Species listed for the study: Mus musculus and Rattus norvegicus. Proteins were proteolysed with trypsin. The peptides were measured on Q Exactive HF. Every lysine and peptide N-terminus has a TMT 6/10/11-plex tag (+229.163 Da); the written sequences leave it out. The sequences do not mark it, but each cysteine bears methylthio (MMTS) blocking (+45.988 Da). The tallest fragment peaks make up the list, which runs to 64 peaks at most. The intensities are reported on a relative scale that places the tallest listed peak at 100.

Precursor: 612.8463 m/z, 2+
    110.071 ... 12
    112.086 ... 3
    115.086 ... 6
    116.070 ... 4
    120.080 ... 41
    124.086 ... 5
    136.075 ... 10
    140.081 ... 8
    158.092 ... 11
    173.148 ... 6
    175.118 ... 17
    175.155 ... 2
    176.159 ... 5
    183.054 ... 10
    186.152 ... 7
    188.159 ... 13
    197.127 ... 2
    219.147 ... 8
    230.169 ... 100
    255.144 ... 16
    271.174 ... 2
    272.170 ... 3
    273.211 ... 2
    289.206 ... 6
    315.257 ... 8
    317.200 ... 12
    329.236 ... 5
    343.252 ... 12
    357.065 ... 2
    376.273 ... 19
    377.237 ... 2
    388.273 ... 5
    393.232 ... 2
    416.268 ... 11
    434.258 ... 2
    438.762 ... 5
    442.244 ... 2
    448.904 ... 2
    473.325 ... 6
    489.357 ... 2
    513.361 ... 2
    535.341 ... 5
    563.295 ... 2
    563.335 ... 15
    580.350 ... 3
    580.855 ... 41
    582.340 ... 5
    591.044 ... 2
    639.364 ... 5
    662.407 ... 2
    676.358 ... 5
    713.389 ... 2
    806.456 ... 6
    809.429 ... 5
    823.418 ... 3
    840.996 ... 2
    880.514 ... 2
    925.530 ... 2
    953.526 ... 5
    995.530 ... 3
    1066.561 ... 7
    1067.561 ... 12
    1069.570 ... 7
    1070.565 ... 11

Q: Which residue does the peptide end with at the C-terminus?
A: It is arginine (R).

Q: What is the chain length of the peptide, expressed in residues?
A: Number of residues: 9.

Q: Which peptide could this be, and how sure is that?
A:
* SVFVSGFPR [firm, 99%]

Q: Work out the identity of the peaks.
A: 175.118 y1 | 272.170 y2 | 563.295 y5 | 809.429 y7 | 317.200 b1 | 416.268 b2 | 563.335 b3 | 662.407 b4 | 806.456 b6 | 953.526 b7 | 158.092 y1-NH3 | 255.144 y2-NH3 | 289.206 a1 | 388.273 a2 | 535.341 a3 | 925.530 a7 | 112.086 imm. R-NH3 | 120.080 imm. F | 230.169 cleaved tag

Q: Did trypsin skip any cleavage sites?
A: No.